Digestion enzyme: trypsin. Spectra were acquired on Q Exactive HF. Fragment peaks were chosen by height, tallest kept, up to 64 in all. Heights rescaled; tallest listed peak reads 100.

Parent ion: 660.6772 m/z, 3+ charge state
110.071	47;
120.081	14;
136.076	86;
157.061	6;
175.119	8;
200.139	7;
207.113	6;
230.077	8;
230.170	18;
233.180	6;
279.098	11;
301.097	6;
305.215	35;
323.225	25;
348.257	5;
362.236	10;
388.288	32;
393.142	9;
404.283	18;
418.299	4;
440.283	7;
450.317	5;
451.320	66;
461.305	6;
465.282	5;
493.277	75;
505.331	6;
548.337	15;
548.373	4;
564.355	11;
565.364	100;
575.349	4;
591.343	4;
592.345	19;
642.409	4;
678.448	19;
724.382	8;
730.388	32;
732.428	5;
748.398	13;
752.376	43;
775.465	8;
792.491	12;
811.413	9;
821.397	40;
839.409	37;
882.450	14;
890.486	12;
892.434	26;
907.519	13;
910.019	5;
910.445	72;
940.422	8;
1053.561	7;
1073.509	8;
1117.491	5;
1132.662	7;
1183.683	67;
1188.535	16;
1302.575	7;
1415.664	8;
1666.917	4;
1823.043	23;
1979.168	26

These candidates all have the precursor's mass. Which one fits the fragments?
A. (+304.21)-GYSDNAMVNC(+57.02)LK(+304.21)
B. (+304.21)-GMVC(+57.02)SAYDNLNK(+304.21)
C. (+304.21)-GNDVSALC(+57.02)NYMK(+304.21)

Choose B, (+304.21)-GMVC(+57.02)SAYDNLNK(+304.21). Matched ions (b and y): 2 for A, 15 for B and 2 for C.

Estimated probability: 99%
Assignments: 451.320 -> y1 +K(+304.21), 565.364 -> y2 +N, 678.448 -> y3 +L, 792.491 -> y4 +N, 907.519 -> y5 +D, 362.236 -> b1 +(+304.21)-G, 493.277 -> b2 +M, 592.345 -> b3 +V, 752.376 -> b4 +C(+57.02), 839.409 -> b5 +S, 910.445 -> b6 +A, 1073.509 -> b7 +Y, 1188.535 -> b8 +D, 1302.575 -> b9 +N, 1415.664 -> b10 +L, 548.337 -> y2-NH3, 775.465 -> y4-NH3, 890.486 -> y5-NH3, 1053.561 -> y6-NH3, 821.397 -> b5-H2O, 892.434 -> b6-H2O, 465.282 -> a2, 564.355 -> a3, 724.382 -> a4, 811.413 -> a5, 882.450 -> a6, 230.077 -> DN internal, 279.098 -> YD internal, 393.142 -> YDN internal, 136.076 -> Y immonium, 305.215 -> tag ion